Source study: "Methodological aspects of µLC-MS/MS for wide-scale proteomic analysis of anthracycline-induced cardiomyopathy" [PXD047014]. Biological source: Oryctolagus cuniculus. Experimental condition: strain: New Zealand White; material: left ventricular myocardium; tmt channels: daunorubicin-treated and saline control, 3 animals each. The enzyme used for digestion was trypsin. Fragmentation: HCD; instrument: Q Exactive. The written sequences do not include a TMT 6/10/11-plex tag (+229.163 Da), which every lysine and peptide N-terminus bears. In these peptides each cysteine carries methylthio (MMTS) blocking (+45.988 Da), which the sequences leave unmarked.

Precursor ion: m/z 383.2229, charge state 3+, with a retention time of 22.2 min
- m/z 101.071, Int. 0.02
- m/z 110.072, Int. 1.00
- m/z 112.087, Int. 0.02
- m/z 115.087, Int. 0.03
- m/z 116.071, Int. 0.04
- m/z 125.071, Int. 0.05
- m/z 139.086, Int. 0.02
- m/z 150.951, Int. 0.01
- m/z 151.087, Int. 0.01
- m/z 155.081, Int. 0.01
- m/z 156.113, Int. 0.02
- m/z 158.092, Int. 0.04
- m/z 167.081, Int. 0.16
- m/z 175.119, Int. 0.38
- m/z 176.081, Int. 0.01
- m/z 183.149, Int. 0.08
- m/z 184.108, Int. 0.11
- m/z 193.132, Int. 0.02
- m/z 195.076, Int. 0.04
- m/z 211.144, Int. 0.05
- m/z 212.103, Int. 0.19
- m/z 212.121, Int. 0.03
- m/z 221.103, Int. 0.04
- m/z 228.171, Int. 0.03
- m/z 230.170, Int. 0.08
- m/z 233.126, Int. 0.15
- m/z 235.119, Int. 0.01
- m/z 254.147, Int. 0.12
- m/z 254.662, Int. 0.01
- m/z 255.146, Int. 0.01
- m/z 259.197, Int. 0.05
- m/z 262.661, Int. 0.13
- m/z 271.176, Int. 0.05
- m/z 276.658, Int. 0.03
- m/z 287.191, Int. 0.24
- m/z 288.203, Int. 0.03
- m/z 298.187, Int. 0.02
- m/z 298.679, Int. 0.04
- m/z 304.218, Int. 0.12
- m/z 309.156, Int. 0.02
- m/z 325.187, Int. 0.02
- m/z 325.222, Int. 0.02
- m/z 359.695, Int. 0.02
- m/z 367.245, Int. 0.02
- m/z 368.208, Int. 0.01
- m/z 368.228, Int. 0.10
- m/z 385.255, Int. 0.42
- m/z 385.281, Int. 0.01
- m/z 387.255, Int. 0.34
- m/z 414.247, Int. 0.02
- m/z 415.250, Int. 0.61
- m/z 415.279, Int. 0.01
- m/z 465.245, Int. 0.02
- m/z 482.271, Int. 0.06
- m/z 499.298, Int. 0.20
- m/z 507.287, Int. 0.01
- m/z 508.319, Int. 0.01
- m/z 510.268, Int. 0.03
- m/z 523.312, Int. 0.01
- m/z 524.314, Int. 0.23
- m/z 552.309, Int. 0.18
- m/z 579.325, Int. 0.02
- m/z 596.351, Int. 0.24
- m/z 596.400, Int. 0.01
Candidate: GQHPNPLR (99%)
Modifications: only the fixed ones
Molecular formula: C47[13C]4H83N16[15N]O13
Theoretical neutral mass: 1146.6461 Da
Mass error: +0.7 ppm
Bonds covered: 7 of 7
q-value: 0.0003
From protein: Platelet-activating factor acetylhydrolase IB subunit alpha1 (PAFAH1B3, G1SR28)
Position in protein: 142-149
Taxon: Oryctolagus cuniculus
Assigned peaks: y1 at 175.119, y2 at 288.203, y3 at 385.255, y3^2+ at 193.132, y4 at 499.298, y5 at 596.351, y5^2+ at 298.679, b1 at 287.191, b2 at 415.250, b3 at 552.309, b3^2+ at 276.658, b4^2+ at 325.187, y1-NH3 at 158.092, y2-NH3 at 271.176, y3-H2O at 367.245, y3-NH3 at 368.228, y4-NH3 at 482.271, y5-NH3 at 579.325, a1 at 259.197, a2 at 387.255, a3 at 524.314, int. PL-CO at 183.149, int. PN-CO at 184.108, int. PL at 211.144, int. PN at 212.103, int. HP at 235.119, int. PNP at 309.156, imm Q at 101.071, imm H at 110.072, imm R-NH3 at 112.087, cleaved tag at 230.170